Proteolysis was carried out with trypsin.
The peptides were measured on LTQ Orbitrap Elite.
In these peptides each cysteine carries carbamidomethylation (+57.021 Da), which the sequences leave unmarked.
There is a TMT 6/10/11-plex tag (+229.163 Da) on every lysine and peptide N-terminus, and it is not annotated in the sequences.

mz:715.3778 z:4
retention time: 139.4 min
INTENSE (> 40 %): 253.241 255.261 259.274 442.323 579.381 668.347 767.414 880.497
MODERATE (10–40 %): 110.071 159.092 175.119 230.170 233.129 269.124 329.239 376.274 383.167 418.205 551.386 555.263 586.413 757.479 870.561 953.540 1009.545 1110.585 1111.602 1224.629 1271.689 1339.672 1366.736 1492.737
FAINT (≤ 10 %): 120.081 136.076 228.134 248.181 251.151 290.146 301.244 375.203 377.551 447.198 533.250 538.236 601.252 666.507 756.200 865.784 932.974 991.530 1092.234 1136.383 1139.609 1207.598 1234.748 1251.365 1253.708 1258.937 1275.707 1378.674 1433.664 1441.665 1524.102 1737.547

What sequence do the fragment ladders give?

Precursor at m/z 715.3778 and 4+, hence neutral mass 2857.482 Da.

y series, reading in from the C-terminus, initial value water plus a proton (19.018):
y1 175.119: +156.101 = R
y2 290.146: +115.027 = D
y3 418.205: +128.059 = Q
y4 555.263: +137.058 = H
y5 668.347: +113.084 = L/I
y6 767.414: +99.067 = V
y7 880.497: +113.083 = L/I
y8 1009.545: +129.048 = E
y9 1110.585: +101.040 = T
y10 1224.629: +114.044 = N
y? 1492.737: +268.108 = a gap that could be H + M
Last y ion to MH+: 1365.75 = residues not identified by this step

Take a proton (1.007) as the start and read the b series from the N-terminus:
b1 329.239: +328.232 = V with the terminal +229.16
b2 442.323: +113.084 = L/I
b3 579.381: +137.058 = H
b? 953.540: +374.159 = residues not identified by this step
b? 1139.609: +186.069 = W
b? 1366.736: +227.127 = a gap that could be A + R, or L/I + N, or Q + V

That gives VLH[374.159 Da]W[227.127 Da][268.108 Da]NTELVLHQDR; these steps do not settle the rest. Each L may be isoleucine.

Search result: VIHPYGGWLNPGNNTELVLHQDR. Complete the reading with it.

374.159: PYGG, 374.159 by calculation
227.127: LN, 227.127 by calculation
268.108: PGN, 268.117 by calculation
Its calculated mass is 2857.483 Da, and the precursor gives 2857.482.

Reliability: 99%
Peaks accounted for:
m/z 579.38: b3
m/z 442.32: b2
m/z 668.35: y5
m/z 767.41: y6
m/z 880.50: y7
m/z 1009.55: y8
m/z 110.07: H immonium
m/z 230.17: whole tag
m/z 555.26: y4
m/z 175.12: y1
m/z 159.09: W immonium
m/z 329.24: b1
m/z 269.12: internal NPG
m/z 1110.59: y9
m/z 1224.63: y10
m/z 551.39: a3
m/z 383.17: internal NPGN
m/z 418.21: y3
m/z 1492.74: y13
m/z 1366.74: b10
m/z 953.54: b7
m/z 136.08: Y immonium
m/z 991.53: y8-H2O
m/z 1378.67: y12-NH3
m/z 1207.60: y10-NH3
m/z 301.24: a1
m/z 1139.61: b8
m/z 290.15: y2
m/z 251.15: internal IH
m/z 538.24: y4-NH3
m/z 228.13: internal LN
m/z 375.20: y6-H2O²⁺